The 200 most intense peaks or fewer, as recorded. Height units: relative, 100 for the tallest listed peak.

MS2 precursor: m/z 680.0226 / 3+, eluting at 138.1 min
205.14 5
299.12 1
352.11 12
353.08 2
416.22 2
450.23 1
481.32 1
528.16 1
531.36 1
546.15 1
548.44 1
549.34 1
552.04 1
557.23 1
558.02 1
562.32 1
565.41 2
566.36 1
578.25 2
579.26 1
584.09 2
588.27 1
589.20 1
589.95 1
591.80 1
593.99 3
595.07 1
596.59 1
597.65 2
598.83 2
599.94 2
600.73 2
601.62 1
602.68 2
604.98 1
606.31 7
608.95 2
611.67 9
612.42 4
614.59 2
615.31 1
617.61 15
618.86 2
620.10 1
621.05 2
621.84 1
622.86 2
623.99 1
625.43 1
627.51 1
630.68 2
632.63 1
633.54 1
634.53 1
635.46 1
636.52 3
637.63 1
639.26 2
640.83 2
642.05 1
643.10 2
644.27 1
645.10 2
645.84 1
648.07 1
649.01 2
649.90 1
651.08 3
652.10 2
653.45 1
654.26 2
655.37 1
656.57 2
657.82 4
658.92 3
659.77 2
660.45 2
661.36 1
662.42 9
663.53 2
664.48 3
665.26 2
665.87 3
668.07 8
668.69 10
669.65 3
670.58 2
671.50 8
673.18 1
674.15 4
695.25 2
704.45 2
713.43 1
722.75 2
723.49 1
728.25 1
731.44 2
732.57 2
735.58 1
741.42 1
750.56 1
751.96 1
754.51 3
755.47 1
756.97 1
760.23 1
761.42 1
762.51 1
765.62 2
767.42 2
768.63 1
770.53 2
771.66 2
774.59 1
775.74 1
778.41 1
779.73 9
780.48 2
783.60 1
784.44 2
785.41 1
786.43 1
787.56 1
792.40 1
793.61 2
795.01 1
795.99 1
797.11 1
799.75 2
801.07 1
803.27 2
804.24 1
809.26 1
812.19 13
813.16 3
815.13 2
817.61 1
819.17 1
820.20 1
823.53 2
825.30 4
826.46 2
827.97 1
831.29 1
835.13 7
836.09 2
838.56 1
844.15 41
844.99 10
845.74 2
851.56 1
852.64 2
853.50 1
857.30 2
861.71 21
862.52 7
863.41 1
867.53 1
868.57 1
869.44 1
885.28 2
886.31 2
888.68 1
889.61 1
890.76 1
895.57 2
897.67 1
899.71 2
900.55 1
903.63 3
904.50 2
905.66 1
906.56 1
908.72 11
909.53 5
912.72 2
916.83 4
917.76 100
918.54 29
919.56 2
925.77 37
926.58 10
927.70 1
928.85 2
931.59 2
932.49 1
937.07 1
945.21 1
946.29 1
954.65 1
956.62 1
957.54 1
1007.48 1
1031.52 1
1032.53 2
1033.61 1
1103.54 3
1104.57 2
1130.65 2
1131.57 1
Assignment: STQVDTVATKVKDALEFW [0.99]
Modified residues: none
Formula: C92H144N22O30
Monoisotopic mass: 2037.0419 Da
Share of listed intensity explained: 43%
Protein's organism: Homo sapiens
Neutral mass: 2037.046 Da
Identified fragments: y(1) at 205.14; y(2) at 352.11; y(2)+i at 353.08; y(16)(3+) at 617.61; y(10)(2+) at 618.86; b(7) at 731.44; y(13)(2+) at 754.51; b(15)(2+) at 779.73; b(8)-18 at 784.44; b(8)-18+i at 785.41; y(14)(2+) at 812.19; b(16)(2+) at 844.15; y(15)(2+) at 861.71; b(9) at 903.63; b(9)+i at 904.50; b(17)-18(2+) or y(7) at 908.72; b(17)(2+) at 917.76; y(16)(2+) at 925.77; b(11) at 1130.65; b(11)+i at 1131.57

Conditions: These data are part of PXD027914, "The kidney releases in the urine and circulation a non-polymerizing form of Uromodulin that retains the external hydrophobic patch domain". The sample material stems from Homo sapiens. Experimental condition: method: Orbitrap Fusion Lumos, chymotrypsin digest, CID. The protease used was chymotrypsin. MS/MS fragmentation: CID. Fragments were measured at unit resolution, so match them within 0.5 m/z.